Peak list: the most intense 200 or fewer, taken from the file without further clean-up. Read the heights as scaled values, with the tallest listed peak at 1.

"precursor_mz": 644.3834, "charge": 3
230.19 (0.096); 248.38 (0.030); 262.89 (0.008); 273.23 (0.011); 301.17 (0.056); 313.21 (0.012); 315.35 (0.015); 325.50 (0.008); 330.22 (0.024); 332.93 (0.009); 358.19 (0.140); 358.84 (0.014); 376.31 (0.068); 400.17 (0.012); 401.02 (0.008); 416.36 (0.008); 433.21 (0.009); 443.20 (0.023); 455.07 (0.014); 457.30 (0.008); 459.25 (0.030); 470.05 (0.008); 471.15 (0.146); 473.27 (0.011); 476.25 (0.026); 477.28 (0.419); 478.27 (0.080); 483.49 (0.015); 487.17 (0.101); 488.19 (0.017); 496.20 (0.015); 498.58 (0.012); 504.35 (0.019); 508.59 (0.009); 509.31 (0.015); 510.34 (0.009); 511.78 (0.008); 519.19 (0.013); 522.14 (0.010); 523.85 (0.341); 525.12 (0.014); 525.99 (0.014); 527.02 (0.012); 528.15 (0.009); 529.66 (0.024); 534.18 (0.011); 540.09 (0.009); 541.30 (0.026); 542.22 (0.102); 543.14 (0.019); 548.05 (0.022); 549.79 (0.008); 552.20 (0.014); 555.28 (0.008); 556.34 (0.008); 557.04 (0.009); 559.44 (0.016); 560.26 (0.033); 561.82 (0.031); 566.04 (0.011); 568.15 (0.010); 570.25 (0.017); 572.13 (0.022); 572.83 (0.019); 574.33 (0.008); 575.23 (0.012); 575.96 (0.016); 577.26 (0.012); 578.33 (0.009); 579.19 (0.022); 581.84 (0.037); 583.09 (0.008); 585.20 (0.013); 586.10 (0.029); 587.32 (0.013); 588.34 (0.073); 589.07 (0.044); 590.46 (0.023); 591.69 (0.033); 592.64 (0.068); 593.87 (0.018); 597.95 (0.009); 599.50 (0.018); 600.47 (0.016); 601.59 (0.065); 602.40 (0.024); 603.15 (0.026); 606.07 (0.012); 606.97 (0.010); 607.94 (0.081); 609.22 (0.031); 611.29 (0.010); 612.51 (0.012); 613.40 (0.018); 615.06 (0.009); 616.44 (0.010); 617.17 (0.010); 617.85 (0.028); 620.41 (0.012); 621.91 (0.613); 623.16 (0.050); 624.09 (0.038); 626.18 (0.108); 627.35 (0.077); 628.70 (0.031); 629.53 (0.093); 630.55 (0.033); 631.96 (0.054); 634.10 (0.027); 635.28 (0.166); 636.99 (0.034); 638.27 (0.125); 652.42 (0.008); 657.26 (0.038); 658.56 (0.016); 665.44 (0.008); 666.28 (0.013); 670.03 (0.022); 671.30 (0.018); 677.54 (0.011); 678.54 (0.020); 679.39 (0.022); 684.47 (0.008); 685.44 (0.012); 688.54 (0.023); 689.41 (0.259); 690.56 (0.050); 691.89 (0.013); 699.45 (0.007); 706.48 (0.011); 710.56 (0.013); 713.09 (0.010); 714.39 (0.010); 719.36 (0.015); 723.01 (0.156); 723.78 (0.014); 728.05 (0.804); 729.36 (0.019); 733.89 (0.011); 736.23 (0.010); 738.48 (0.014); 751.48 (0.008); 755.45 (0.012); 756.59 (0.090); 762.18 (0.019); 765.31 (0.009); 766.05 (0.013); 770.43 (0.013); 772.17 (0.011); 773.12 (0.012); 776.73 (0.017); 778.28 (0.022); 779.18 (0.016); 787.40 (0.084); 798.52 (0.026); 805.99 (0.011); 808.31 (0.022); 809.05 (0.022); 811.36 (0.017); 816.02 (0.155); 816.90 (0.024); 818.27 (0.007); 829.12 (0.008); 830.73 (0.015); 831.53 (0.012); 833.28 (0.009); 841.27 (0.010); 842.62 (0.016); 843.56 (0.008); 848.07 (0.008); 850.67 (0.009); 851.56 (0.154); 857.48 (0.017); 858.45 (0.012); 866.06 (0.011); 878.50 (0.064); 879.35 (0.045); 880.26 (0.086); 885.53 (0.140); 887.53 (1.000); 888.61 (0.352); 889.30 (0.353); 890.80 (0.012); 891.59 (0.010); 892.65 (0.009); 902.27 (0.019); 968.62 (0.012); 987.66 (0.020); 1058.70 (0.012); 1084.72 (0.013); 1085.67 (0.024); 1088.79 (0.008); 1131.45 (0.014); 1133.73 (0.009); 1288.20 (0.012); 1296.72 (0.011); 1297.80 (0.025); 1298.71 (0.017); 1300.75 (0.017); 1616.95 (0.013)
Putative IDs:
  [+229.1629]-AGEK[+42.0106]VEK[+229.1629]PDTK[+229.1629]	0.99
PTMs: a TMT 6/10/11-plex tag on the N-terminus, acetylation on K4, a TMT 6/10/11-plex tag on K7 and a TMT 6/10/11-plex tag on K11 | Molecular formula: C77[13C]12H150N17[15N]3O26 | Backbone bonds with an ion: 9 of 10 | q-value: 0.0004 | Protein: Large ribosomal subunit protein eL6 (RPL6, Q02878)
Identified fragments:
- 301.17: b1
- 330.22: a2
- 358.19: b2
- 376.31: y1
- 443.20: b6^2
- 477.28: y2
- 478.27: y2+i
- 487.17: b3
- 488.19: b3+i
- 523.85: y5^2
- 588.34: y6^2
- 621.91: b7^2
- 657.26: b4
- 689.41: y4
- 690.56: y4+i
- 723.01: y8^2
- 728.05: b9^2
- 756.59: b5
- 787.40: y9^2
- 816.02: y10^2
- 885.53: b6

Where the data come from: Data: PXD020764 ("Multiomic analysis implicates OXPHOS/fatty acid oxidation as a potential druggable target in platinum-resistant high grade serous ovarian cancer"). Source species: Homo sapiens. Conditions of this sample: material: cells; health: high grade serous ovarian cancer; extract: acetyl-lysine peptide enrichment (acetylome); multiplexed conditions: cell line pairs (platinum-sensitive and resistant), carboplatin 8 h, 24 h or vehicle, plus bridge channel. Digestion enzyme: trypsin. For these measurements the instrument was Orbitrap Fusion and fragmentation was done by CID. Low-resolution MS/MS; allow 0.5 m/z on fragment masses.